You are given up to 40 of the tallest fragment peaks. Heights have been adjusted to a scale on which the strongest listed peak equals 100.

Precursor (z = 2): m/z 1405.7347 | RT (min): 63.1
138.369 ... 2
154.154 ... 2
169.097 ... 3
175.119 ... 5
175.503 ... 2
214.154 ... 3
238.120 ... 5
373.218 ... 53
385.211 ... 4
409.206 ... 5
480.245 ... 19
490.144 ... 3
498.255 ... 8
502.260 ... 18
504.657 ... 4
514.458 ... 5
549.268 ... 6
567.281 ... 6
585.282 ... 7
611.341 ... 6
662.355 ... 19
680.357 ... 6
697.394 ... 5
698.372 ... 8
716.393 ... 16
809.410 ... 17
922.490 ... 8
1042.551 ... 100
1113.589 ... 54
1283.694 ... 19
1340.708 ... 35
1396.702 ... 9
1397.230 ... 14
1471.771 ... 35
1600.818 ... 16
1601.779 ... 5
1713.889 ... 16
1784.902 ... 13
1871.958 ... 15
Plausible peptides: {"QISPASIELSALEMGGLAPTQTLEPTR": 0.99}
Formula: C121H204N32O42S
Calculated mass: 2809.4532 Da
Taxon: Homo sapiens
Order taken from the database: Q1-I7, E8-L9, G16-L17, P19-Q21, T22-L23, P25-T26
Marked peaks:
138.369 ... 2 n/a
154.154 ... 2 n/a
169.097 ... 3 internal PA
175.119 ... 5 y1
175.503 ... 2 n/a
214.154 ... 3 a2
238.120 ... 5 n/a
373.218 ... 53 y3
385.211 ... 4 n/a
409.206 ... 5 b4-NH3
480.245 ... 19 b5-NH3
490.144 ... 3 n/a
498.255 ... 8 internal PASIE
502.260 ... 18 y4
504.657 ... 4 n/a
514.458 ... 5 n/a
549.268 ... 6 n/a
567.281 ... 6 b6-NH3
585.282 ... 7 n/a
611.341 ... 6 internal PASIEL
662.355 ... 19 y13-NH3^2
680.357 ... 6 b7-NH3
697.394 ... 5 b7
698.372 ... 8 y6-H2O
716.393 ... 16 y6
809.410 ... 17 b8-NH3
922.490 ... 8 b9-NH3
1042.551 ... 100 y9
1113.589 ... 54 y10
1283.694 ... 19 y12
1340.708 ... 35 y13
1396.702 ... 9 precursor-H2O^2
1397.230 ... 14 precursor-NH3^2
1471.771 ... 35 y14
1600.818 ... 16 y15
1601.779 ... 5 n/a
1713.889 ... 16 y16
1784.902 ... 13 y17
1871.958 ... 15 y18

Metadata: The sample was prepared from Homo sapiens. Digestion enzyme: trypsin. The data were collected using HCD fragmentation.